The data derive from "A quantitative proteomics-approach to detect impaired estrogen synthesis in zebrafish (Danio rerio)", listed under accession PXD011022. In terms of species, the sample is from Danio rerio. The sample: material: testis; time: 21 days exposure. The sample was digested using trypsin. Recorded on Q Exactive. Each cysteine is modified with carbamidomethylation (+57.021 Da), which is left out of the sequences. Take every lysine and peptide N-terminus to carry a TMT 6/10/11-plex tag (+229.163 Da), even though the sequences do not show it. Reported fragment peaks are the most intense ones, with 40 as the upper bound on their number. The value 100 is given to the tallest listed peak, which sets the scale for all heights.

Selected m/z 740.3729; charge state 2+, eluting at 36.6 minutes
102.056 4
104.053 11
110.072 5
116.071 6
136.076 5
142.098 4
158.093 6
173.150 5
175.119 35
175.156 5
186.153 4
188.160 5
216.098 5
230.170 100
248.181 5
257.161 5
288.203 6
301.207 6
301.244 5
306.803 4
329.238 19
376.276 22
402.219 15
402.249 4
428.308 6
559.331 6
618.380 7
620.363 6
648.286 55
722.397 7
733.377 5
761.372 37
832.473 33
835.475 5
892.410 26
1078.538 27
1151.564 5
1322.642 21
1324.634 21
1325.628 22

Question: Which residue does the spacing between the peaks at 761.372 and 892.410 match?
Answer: The spacing comes out at 131.038. That corresponds to methionine (M), residue mass 131.040.

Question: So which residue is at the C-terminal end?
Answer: R, arginine.

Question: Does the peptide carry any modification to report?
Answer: The answer is no.

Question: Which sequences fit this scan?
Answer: GDMDLMVSQVR (confident)

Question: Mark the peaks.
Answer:
ion	m/z
immonium M	104.05
y1-NH3	158.09
y1	175.12
internal SQ	216.10
whole tag	230.17
y2-NH3	257.16
b2	402.22
y3	402.25
b4	648.29
a5	733.38
b5	761.37
y7	832.47
b6	892.41
y9	1078.54
Another precursor seems to contribute: VETYLNENLR [z=2] - y2 288.20, b3 559.33, b4 722.40, b5 835.48, y9 1151.56